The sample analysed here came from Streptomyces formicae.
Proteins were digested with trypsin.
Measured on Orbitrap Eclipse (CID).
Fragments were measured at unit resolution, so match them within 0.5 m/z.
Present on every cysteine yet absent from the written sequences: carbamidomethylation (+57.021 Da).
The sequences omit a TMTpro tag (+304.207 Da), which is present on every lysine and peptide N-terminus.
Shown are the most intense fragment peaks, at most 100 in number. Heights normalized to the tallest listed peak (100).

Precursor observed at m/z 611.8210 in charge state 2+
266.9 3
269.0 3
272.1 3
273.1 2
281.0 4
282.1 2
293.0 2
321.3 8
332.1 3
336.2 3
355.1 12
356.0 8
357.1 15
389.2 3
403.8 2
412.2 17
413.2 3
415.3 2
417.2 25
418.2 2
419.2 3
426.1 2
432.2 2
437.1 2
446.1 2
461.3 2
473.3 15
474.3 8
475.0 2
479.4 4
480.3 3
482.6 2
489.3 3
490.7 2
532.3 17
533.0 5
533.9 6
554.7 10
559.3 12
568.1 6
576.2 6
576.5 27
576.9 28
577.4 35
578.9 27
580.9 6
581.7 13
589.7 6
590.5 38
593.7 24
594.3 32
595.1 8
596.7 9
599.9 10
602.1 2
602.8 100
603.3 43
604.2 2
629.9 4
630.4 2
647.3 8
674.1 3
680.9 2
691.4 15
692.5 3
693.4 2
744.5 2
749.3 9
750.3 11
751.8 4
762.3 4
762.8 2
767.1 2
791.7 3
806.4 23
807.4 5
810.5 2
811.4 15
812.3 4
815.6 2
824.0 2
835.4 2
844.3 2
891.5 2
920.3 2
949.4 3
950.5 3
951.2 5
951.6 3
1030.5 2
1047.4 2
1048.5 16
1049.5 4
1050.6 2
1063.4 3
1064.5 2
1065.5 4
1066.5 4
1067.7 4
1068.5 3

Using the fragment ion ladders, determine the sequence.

The uncharged mass of the precursor at m/z 611.8210 (2+) is 1221.627 Da.

y ladder (C-terminus first), start = water + proton (19.018):
y ion 417.2: +398.2 = an unresolved gap
y ion 532.3: +115.1 = D
y ion 647.3: +115.0 = D
From: last y ion; to: whole peptide (MH+); difference: 575.3 = a gap, perhaps D + R, after taking off the terminal +304.21

Beginning at a proton (1.007), read the b ions from the N-terminus:
b1 461.3: +460.3 = R with the terminal +304.21
b2 576.5: +115.2 = D
b3 691.4: +114.9 = D
b4 806.4: +115.0 = D
b6 1048.5: +242.1 = a gap, perhaps E + L/I, or N + Q
The last b ion falls 156.1 short of MH+ minus water, which corresponds to R

Reading, N- to C-terminus: RDDD<242.1>R (unresolved stretches are given as masses).

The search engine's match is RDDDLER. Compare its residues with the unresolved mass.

LE accounts for the 242.1 gap (calc. 242.127).
Calculated mass 1221.627 Da; observed 1221.627 Da.

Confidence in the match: very likely, 95%
Identified fragments: 602.8 [prec-H2O 2+], 576.5 [b2], 417.2 [y3], 806.4 [b4], 532.3 [y4], 1048.5 [b6], 691.4 [b3], 559.3 [b2-NH3], 647.3 [y5], 807.4 [b4 M+1], 1049.5 [b6 M+1], 692.5 [b3 M+1], 461.3 [b1], 1030.5 [b6-H2O], 418.2 [y3 M+1]